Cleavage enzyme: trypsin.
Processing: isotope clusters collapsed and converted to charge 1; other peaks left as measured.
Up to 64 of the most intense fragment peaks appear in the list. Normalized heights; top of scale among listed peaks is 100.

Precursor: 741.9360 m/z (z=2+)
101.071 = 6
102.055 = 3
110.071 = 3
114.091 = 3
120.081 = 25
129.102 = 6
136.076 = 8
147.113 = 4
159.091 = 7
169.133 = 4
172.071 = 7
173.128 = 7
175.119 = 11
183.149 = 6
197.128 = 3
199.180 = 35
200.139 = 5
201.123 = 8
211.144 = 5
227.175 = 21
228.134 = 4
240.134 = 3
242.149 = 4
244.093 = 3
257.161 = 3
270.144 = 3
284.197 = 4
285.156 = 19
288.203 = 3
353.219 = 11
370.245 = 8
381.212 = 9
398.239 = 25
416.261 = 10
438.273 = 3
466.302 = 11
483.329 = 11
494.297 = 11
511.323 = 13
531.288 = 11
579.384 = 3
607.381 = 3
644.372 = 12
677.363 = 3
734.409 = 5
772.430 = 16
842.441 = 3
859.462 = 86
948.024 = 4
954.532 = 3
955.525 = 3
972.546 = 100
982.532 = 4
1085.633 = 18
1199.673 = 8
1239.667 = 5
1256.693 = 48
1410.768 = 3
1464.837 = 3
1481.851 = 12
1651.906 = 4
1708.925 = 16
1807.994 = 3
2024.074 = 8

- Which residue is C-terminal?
  The residue is arginine (R).

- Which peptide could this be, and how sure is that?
  LLGNILSQIDQLR
Confidence: high, 99%
Other candidates: none close

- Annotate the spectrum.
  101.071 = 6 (Imm-Q)
102.055 = 3 (n/a)
110.071 = 3 (n/a)
114.091 = 3 (n/a)
120.081 = 25 (n/a)
129.102 = 6 (n/a)
136.076 = 8 (n/a)
147.113 = 4 (n/a)
159.091 = 7 (n/a)
169.133 = 4 (n/a)
172.071 = 7 (int GN)
173.128 = 7 (int LS-CO)
175.119 = 11 (y1+)
183.149 = 6 (n/a)
197.128 = 3 (n/a)
199.180 = 35 (a2+)
200.139 = 5 (int NI-CO)
201.123 = 8 (int LS)
211.144 = 5 (n/a)
227.175 = 21 (b2+)
228.134 = 4 (int NI)
240.134 = 3 (n/a)
242.149 = 4 (int QI)
244.093 = 3 (int DQ)
257.161 = 3 (n/a)
270.144 = 3 (n/a)
284.197 = 4 (b3+)
285.156 = 19 (int LGN)
288.203 = 3 (y2+)
353.219 = 11 (n/a)
370.245 = 8 (a4+)
381.212 = 9 (b4-NH3+)
398.239 = 25 (b4+)
416.261 = 10 (y3+)
438.273 = 3 (n/a)
466.302 = 11 (n/a)
483.329 = 11 (a5+)
494.297 = 11 (b5-NH3+)
511.323 = 13 (b5+)
531.288 = 11 (y4+)
579.384 = 3 (n/a)
607.381 = 3 (b6-NH3+)
644.372 = 12 (y5+)
677.363 = 3 (n/a)
734.409 = 5 (n/a)
772.430 = 16 (y6+)
842.441 = 3 (y7-NH3+)
859.462 = 86 (y7+)
948.024 = 4 (n/a)
954.532 = 3 (y8-H2O+)
955.525 = 3 (y8-NH3+)
972.546 = 100 (y8+)
982.532 = 4 (n/a)
1085.633 = 18 (y9+)
1199.673 = 8 (y10+)
1239.667 = 5 (y11-NH3+)
1256.693 = 48 (y11+)
1410.768 = 3 (n/a)
1464.837 = 3 (n/a)
1481.851 = 12 (n/a)
1651.906 = 4 (n/a)
1708.925 = 16 (n/a)
1807.994 = 3 (n/a)
2024.074 = 8 (n/a)

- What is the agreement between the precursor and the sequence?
  The expected m/z is 741.9356, making the error +0.6 ppm.